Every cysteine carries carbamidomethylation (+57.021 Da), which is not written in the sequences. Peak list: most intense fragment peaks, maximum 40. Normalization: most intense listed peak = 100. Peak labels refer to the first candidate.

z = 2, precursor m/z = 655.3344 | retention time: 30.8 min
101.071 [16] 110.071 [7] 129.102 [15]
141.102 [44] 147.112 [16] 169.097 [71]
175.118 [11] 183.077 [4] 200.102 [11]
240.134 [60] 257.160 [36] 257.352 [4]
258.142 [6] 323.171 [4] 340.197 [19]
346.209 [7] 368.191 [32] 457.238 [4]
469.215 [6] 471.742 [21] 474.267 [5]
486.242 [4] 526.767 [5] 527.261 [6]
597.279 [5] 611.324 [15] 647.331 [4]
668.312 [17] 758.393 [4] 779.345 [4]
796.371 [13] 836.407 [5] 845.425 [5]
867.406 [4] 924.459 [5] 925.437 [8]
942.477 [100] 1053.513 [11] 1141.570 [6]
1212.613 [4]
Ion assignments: 147.112 = y1, 346.209 = y3, 474.267 = y4, 611.324 = y5, 758.393 = y6, 845.425 = y7, 942.477 = y8, 471.742 = y8²⁺, 1141.570 = y10, 1212.613 = y11, 169.097 = b2, 240.134 = b3, 368.191 = b4, 836.407 = b8, 129.102 = y1-H2O, 257.160 = y2-H2O, 258.142 = y2-NH3, 457.238 = y4-NH3, 924.459 = y8-H2O, 1053.513 = y9-NH3, 526.767 = y9-H2O²⁺, 527.261 = y9-NH3²⁺, 141.102 = a2, 340.197 = a4, 200.102 = internal AQ, 469.215 = internal PSFH, 597.279 = internal PSFHQ, 668.312 = internal PSFHQA, 101.071 = imm. Q, 110.071 = imm. H
Candidate sequences:
  PAAQPSFHQAQK, probability 0.99
Modified residues: none; Monoisotopic mass: 1308.6575 Da; Error: -2.5 ppm; Intensity explained: 90%; Backbone bonds with an ion: 10 of 11; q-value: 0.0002; Taxon: Mus musculus

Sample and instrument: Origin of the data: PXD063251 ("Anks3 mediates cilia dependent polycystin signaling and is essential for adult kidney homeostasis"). The origin of the sample is Mus musculus. The study asks how Anks3 mediates cilia-dependent polycystin signaling in the kidney. Anks3 was immunoprecipitated from primary kidney cell cultures of an inducible Pkd1 conditional mouse line, with (Pkd1 knockout) or without (wild type) in vitro doxycycline induction, three mice each. The Anks3 interactors and phosphorylation changes were compared by label-free proteomics. Experimental condition: strain: Pkd1 flox/flox; Pax8rtTA; TetOCre; material: primary kidney cell culture; extract: anti-Anks3 immunoprecipitate, 75 kDa gel band. Proteolysis was carried out with trypsin. Instrument of acquisition: Q Exactive Plus.